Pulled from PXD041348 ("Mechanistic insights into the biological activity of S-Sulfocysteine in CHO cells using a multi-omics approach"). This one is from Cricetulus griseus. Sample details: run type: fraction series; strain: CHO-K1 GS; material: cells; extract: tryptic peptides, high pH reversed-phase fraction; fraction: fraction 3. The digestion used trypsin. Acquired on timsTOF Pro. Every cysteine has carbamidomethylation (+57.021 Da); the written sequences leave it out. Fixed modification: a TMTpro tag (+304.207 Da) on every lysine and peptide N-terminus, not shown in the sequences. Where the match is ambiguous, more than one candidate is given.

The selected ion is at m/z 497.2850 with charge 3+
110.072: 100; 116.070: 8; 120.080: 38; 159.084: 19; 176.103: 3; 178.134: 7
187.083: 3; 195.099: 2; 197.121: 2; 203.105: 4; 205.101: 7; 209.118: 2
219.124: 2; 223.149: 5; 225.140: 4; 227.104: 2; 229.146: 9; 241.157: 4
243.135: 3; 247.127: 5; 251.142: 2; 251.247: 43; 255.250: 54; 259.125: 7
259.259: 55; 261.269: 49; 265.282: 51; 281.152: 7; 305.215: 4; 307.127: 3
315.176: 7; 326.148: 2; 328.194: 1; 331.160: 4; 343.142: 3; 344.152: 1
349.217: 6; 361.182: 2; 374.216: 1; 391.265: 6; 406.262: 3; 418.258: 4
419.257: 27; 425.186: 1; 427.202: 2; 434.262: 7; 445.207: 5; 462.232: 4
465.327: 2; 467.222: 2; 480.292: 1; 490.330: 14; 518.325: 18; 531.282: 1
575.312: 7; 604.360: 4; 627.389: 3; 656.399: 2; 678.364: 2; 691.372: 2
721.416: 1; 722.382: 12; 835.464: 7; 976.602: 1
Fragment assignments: 110.07 [immonium H], 120.08 [immonium F], 305.22 [whole tag], 328.19 [b3++], 344.15 [y3-NH3], 361.18 [y3], 391.27 [a1], 419.26 [b1], 445.21 [y4-NH3], 462.23 [y4], 490.33 [a2], 518.33 [b2], 575.31 [y5], 627.39 [a3], 722.38 [y6], 835.46 [y7]
Top candidate: NVHLFITGER - 99%
Modified residues: only the fixed ones | Molecular formula: C61[13C]7H109N17[15N]2O18 | Error: -2.8 ppm | Explained intensity: 37% | Residues the ladder does not order: G8-R10